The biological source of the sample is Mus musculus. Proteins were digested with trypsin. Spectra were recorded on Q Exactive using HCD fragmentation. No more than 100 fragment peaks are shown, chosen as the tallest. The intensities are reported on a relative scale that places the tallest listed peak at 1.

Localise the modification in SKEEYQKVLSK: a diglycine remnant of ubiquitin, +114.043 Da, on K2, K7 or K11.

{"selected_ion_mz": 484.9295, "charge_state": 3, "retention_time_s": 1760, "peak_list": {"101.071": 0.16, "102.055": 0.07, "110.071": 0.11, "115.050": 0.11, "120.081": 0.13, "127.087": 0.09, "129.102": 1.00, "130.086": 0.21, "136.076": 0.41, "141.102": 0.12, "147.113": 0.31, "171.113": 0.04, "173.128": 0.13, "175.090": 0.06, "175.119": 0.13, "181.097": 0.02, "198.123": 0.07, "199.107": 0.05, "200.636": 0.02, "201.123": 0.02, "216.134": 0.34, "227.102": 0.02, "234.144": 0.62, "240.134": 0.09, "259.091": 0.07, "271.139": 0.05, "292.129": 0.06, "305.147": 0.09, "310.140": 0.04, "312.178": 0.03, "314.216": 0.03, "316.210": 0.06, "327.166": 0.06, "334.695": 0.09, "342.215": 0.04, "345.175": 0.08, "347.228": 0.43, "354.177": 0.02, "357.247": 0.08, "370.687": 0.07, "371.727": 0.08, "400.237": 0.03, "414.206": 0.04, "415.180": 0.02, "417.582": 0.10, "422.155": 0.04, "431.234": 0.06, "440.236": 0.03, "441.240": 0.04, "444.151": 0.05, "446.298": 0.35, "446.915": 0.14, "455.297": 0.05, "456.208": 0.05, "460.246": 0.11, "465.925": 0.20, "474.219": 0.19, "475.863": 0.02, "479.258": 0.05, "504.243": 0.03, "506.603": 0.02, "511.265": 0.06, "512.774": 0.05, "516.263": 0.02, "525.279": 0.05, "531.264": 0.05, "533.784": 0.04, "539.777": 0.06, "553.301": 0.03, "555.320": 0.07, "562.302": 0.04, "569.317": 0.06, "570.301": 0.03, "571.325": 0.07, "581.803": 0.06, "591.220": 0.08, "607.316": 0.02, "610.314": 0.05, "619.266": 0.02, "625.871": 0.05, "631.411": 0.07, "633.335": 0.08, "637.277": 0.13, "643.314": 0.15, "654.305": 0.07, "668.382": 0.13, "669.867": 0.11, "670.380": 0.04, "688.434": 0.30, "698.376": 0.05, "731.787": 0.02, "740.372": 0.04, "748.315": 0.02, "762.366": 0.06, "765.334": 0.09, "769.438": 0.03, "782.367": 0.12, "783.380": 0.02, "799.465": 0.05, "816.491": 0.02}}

Judged by y2+ at 234.144, y3+ at 347.228 and y4+ at 446.298, the fit is to K7 and not to K11. Putting the modification on K7 matches b4+ at 474.219, b5+ at 637.277 and y5+ at 688.434; putting it on K2 does not. The site of modification is K7; the peptide is SKEEYQK(gg)VLSK.

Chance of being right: 99%
Assignments:
  101.071 immonium Q
  102.055 immonium E
  129.102 y1-H2O+
  130.086 y1-NH3+
  136.076 immonium Y
  147.113 y1+
  173.128 int LS-CO
  198.123 b2-H2O+
  199.107 b2-NH3+
  201.123 int LS
  216.134 b2+
  234.144 y2+
  259.091 int EE
  292.129 int YQ
  310.140 b5-H2O++
  314.216 int K(gg)V-CO
  327.166 b3-H2O+
  342.215 int K(gg)V
  345.175 b3+
  347.228 y3+
  400.237 y6-NH3++
  422.155 int EEY
  446.298 y4+
  455.297 int K(gg)VL
  456.208 b4-H2O+
  474.219 b4+
  479.258 precursor-NH3+++
  504.243 b7++
  610.314 b9++
  619.266 b5-H2O+
  633.335 int YQK(gg)V
  637.277 b5+
  688.434 y5+
  748.315 b6-NH3+
  765.334 b6+
  799.465 y6-NH3+
  816.491 y6+